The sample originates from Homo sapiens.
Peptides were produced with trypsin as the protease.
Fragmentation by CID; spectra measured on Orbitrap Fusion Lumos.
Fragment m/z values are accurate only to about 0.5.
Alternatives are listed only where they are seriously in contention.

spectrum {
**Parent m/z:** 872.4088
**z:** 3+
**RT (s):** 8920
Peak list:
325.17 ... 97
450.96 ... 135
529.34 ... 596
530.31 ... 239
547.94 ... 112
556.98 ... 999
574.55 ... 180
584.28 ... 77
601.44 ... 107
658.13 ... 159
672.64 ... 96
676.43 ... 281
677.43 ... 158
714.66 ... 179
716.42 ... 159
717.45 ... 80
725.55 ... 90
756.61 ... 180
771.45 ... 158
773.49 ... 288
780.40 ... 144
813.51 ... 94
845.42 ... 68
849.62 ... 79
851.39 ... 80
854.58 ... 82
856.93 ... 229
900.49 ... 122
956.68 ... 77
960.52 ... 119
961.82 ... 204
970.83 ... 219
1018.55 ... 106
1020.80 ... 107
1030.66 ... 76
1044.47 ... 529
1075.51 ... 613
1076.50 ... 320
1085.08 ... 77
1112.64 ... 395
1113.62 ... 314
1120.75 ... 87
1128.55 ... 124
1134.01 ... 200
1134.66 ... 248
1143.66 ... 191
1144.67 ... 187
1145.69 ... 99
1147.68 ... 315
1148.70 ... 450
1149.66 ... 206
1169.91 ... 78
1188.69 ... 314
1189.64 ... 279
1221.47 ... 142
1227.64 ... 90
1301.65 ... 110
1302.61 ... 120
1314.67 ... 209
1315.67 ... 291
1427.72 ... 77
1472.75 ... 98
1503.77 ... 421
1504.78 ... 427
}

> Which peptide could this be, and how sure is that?
- (tmt)-EELDEDDIISDPDSHFPAWR - 99%

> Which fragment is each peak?
529.34 (y4+); 676.43 (y5+); 813.51 (y6+); 900.49 (y7+); 450.96 (y7++); 1112.64 (y9+); 556.98 (y9++); 1227.64 (y10+); 1314.67 (y11+); 658.13 (y11++); 1427.72 (y12+); 714.66 (y12++); 672.64 (y17+++); 601.44 (b3+); 716.42 (b4+); 845.42 (b5+); 960.52 (b6+); 1075.51 (b7+); 1188.69 (b8+); 1301.65 (b9+); 1503.77 (b11+); 970.83 (b15++); 1221.47 (b19++); 849.62 (b13-H2O++); 530.31 (y4+ isotope); 677.43 (y5+ isotope); 717.45 (b4+ isotope); 1076.50 (b7+ isotope); 1113.62 (y9+ isotope); 1189.64 (b8+ isotope); 1504.78 (b11+ isotope)

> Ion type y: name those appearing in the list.
y4, y5, y6, y7, y9, y10, y11, y12 and y17.

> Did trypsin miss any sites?
No, none.

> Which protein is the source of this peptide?
Putative RNA polymerase II subunit B1 CTD phosphatase RPAP2 (RPAP2, Q8IXW5), residues 405 to 424.